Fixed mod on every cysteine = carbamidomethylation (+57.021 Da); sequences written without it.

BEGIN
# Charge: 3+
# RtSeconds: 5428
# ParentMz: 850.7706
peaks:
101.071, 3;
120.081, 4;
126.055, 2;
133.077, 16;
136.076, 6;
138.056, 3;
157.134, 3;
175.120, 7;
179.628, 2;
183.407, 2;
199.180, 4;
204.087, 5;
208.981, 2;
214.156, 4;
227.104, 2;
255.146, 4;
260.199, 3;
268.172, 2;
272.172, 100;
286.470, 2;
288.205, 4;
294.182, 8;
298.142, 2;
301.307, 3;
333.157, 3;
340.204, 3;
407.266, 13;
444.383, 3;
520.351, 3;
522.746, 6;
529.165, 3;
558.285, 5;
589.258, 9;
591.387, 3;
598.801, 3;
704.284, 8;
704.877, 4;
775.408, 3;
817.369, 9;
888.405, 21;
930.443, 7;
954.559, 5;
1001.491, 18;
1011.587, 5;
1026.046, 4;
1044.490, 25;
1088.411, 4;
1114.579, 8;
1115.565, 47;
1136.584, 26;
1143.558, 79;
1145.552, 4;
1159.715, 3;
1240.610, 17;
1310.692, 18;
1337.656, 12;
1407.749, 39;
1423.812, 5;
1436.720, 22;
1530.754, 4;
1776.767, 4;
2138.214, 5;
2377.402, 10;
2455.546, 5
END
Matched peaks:
mz,ion
101.071,imm. Q
120.081,imm. F
175.120,y1
255.146,y2-17
272.172,y2
294.182,internal-VPP
333.157,b3
407.266,internal-PPVI
520.351,internal-PPVII
522.746,b9^2+
589.258,y5
591.387,internal-PPVIIA
704.284,y6
775.408,b14^2+
817.369,y7
888.405,y8
930.443,b8
1001.491,y9
1044.490,b9
1114.579,y10
1115.565,a10
1143.558,b10
1240.610,b11
1310.692,y12
1337.656,b12
1407.749,y13
1436.720,b13
Proposed peptide: FGQTQRPDNVPPVIIALDSDDPR [0.99]
Elemental formula: C111H176N32O37
Precursor mass error: +1.0 ppm
Backbone bonds with an ion: 14 of 22
Protein match: Uncharacterized protein LOC408666 (408666, A0A7M7M3X6)
Organism: Apis mellifera
Order taken from the database: F1-Q3, T4-D8, S19-D21

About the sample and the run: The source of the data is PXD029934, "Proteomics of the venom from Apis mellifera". Organism of origin: Apis mellifera. Proteins were subjected to digestion with trypsin. MS/MS acquired on Q Exactive HF-X.